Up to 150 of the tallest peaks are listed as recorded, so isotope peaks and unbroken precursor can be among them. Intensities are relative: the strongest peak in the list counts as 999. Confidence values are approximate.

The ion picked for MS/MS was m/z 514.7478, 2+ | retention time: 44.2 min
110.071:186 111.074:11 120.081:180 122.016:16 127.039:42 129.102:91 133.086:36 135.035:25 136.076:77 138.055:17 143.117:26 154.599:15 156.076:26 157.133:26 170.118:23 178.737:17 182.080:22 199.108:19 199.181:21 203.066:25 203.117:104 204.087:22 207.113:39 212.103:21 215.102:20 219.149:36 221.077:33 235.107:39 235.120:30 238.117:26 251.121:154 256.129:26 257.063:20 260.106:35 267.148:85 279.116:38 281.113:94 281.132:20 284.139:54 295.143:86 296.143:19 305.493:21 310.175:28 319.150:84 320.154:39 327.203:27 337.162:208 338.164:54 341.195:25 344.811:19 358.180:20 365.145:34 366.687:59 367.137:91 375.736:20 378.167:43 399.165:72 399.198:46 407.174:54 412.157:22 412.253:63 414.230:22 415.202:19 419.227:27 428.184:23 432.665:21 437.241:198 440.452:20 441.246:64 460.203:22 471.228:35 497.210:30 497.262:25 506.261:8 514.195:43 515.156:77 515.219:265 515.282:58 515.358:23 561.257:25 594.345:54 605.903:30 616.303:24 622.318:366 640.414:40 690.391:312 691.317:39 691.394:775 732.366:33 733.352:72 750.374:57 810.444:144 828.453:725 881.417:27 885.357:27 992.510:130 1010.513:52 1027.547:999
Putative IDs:
#1 FMQPGGTKY: secure
Modified residues: none
Bond coverage: 5 of 8
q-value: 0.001
Protein match: Zinc finger CCHC domain-containing protein 17 (ZCCHC17, Q9NP64)
Location: 147-155
Protein's organism: Homo sapiens
Precursor neutral mass: 1027.481 Da
Peak assignments: 182.080 is y1, 310.175 is y2, 622.318 is y6, 750.374 is y7, 881.417 is y8, 279.116 is b2, 407.174 is b3, 732.366 is y7-H2O, 733.352 is y7-NH3, 366.687 is y7-H2O^2, 415.202 is b8-H2O^2, 251.121 is a2, 120.081 is imm. F, 136.076 is imm. Y

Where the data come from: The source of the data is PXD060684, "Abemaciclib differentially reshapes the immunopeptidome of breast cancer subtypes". The sample analysed here came from Homo sapiens. Recorded for this sample: strain: CAMA-1; material: cell line; health: breast adenocarcinoma (HR+); treatment: abemaciclib. Protease treatment was omitted before the peptides were measured. What were the spectra measured on? LTQ FT.